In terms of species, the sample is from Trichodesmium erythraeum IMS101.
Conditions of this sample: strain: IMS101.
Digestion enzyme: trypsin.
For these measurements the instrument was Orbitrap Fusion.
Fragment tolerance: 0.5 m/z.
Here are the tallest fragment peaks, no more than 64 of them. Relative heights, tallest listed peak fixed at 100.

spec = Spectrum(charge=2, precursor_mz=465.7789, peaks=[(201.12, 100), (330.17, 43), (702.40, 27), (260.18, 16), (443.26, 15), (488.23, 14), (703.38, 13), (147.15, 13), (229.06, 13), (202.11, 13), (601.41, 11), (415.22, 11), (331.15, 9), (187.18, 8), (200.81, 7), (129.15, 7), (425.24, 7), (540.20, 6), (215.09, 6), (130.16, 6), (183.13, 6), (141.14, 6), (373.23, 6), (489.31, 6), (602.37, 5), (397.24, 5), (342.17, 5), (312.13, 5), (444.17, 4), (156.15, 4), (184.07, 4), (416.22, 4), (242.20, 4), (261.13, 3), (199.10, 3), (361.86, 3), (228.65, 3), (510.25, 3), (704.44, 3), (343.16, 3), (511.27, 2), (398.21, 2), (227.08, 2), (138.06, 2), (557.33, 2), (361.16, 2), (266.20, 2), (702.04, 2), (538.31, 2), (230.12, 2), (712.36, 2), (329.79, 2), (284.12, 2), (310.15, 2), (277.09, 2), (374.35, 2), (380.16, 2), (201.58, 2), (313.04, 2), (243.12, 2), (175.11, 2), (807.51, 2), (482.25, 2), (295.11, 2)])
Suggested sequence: DLTIDILK (prob. 99%)
Mods: none; Theoretical neutral mass: 929.5433 Da; Cleavages seen: 6 of 7; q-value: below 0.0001; Species: Trichodesmium erythraeum; Neutral mass: 929.543 Da
Explained peaks: 129.15 = y1-H2O; 147.15 = y1; 201.12 = a2; 229.06 = b2; 242.20 = y2-H2O; 260.18 = y2; 312.13 = b3-H2O; 330.17 = b3; 373.23 = y3; 374.35 = y3 isotope; 415.22 = a4; 425.24 = b4-H2O; 443.26 = b4; 444.17 = b4 isotope; 488.23 = y4; 489.31 = y4 isotope; 540.20 = b5-H2O; 601.41 = y5; 602.37 = y5 isotope; 702.40 = y6; 703.38 = y6 isotope